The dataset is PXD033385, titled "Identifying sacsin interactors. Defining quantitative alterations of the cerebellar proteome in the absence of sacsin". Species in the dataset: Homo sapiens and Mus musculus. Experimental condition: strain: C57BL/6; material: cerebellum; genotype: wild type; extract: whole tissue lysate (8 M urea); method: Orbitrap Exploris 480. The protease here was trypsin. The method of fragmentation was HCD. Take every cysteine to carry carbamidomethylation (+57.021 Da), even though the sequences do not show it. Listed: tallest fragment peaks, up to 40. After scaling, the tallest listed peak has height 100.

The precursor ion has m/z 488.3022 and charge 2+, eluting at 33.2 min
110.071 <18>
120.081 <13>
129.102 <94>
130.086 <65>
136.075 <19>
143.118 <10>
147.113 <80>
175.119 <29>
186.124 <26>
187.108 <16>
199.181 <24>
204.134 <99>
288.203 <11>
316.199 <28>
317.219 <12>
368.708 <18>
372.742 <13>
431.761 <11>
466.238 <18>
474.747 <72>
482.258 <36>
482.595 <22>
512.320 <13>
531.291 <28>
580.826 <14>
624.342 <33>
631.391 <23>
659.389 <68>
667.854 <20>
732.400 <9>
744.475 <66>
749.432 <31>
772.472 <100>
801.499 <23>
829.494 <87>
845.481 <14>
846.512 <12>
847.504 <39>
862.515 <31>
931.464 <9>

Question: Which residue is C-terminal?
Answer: K, lysine.

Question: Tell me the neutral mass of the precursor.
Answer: Using (m/z − 1.00728) × 2, the mass is 974.590 Da.

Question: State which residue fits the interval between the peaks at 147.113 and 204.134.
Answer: The separation is 57.021, consistent with glycine (G) at residue mass 57.021.

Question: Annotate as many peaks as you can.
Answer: y1+ +K = 147.11, y2+ +G = 204.13, y3+ +L = 317.22, y6+ +REF = 749.43, y7+ +L = 862.52, y7++ = 431.76, b4+ = 512.32, b5+ +F = 659.39, b6+ +L = 772.47, b7+ +G = 829.49, y1-H2O+ = 129.10, y1-NH3+ = 130.09, y2-H2O+ = 186.12, y2-NH3+ = 187.11, y6-NH3+ = 732.40, y7-NH3+ = 845.48, a2+ = 199.18, a5+ = 631.39, a6+ = 744.48, a7+ = 801.50, immonium F = 120.08

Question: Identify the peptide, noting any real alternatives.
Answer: ILREFLGK - 99%